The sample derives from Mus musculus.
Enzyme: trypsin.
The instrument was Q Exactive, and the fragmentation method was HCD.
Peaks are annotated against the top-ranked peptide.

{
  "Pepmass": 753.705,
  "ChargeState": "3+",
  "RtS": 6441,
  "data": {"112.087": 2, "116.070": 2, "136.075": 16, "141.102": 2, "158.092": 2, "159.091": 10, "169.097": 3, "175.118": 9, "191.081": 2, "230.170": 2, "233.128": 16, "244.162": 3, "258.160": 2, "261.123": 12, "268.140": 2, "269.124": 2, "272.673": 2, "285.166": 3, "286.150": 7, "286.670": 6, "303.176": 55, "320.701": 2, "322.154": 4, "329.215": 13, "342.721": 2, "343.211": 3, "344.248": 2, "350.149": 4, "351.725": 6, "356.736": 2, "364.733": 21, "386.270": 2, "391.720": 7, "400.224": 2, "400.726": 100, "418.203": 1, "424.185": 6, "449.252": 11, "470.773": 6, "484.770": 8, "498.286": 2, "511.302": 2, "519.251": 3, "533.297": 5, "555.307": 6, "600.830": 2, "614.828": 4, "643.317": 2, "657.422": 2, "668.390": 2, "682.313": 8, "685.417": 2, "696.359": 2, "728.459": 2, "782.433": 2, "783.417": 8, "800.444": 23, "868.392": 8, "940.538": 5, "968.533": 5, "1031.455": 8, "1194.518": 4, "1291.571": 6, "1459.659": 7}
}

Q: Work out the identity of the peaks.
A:
y1 +R: 175.118
y2 +Q: 303.176
y3 +D: 418.203
y4 +T: 519.251
y5 +Y: 682.313
y6 +W: 868.392
y7 +Y: 1031.455
y8 +Y: 1194.518
y9 +P: 1291.571
y11 +PA: 1459.659
b1 +[TMT6plex]-R: 386.270
b2(2+) +E: 258.160
b3(2+) +G: 286.670
b4 +I: 685.417
b4(2+): 343.211
b5 +D: 800.444
b5(2+): 400.726
b6(2+) +P: 449.252
b7 +A: 968.533
b7(2+): 484.770
b8(2+) +P: 533.297
b9(2+) +Y: 614.828
b10(2+) +Y: 696.359
y1-NH3: 158.092
y2-H2O: 285.166
y2-NH3: 286.150
b2-NH3: 498.286
b3-NH3: 555.307
b4-NH3: 668.390
b5-H2O: 782.433
b5-NH3: 783.417
b5-H2O(2+): 391.720
a4: 657.422
a7: 940.538
internal-PA-CO: 141.102
internal-PA: 169.097
internal-PY-CO: 233.128
internal-PY: 261.123
internal-YW-CO: 322.154
internal-YW: 350.149
internal-PYY: 424.185
imm(R-NH3): 112.087
imm(Y): 136.075
imm(W): 159.091
tag ion: 230.170

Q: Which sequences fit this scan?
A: [TMT6plex]-REGIDPAPYYWYTDQR
Confidence: very high
Next best: none in contention

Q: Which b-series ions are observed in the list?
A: b1, b2, b3, b4, b5, b6, b7, b8, b9 and b10.

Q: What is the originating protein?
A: Asparagine--tRNA ligase, cytoplasmic (Nars1, Q8BP47), residues 502 to 517.

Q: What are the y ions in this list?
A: y1, y2, y3, y4, y5, y6, y7, y8, y9 and y11.